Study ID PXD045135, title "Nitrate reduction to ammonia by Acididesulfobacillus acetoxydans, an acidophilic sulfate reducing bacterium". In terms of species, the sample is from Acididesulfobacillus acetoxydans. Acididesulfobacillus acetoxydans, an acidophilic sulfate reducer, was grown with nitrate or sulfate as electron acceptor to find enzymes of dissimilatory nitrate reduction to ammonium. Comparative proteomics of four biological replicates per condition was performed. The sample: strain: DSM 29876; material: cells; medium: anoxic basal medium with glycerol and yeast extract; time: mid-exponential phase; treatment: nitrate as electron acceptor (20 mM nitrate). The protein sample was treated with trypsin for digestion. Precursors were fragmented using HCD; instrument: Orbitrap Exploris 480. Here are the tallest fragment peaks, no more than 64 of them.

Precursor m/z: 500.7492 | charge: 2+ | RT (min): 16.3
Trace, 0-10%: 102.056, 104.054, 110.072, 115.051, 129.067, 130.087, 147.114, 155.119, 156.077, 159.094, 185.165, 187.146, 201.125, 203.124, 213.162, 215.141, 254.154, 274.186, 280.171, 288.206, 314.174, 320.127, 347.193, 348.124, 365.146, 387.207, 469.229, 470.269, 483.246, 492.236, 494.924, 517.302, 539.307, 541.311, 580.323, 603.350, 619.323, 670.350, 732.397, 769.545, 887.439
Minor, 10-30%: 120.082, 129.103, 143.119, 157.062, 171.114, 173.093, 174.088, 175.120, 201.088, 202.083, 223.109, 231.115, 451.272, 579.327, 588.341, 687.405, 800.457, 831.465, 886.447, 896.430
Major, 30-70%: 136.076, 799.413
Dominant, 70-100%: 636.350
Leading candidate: NSYGQYLR
Conf.: confident, 99%
Modifications: none
Chemical formula: C44H65N13O14
Error: +6.4 ppm
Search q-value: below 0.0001
Protein match: Glucose-1-phosphate thymidylyltransferase (DEACI_0011, A0A8S0Y4L8)
Residues: 278-285
Measured neutral mass: 999.484 Da
Order not shown by the fragments: none
Fragment ions:
  175.120 y1
  288.206 y2
  451.272 y3
  579.327 y4
  636.350 y5
  799.413 y6
  886.447 y7
  202.083 b2
  365.146 b3
  619.323 y5-NH3
  348.124 b3-NH3
  174.088 a2
  492.236 parent-NH3 2+
  136.076 Y immonium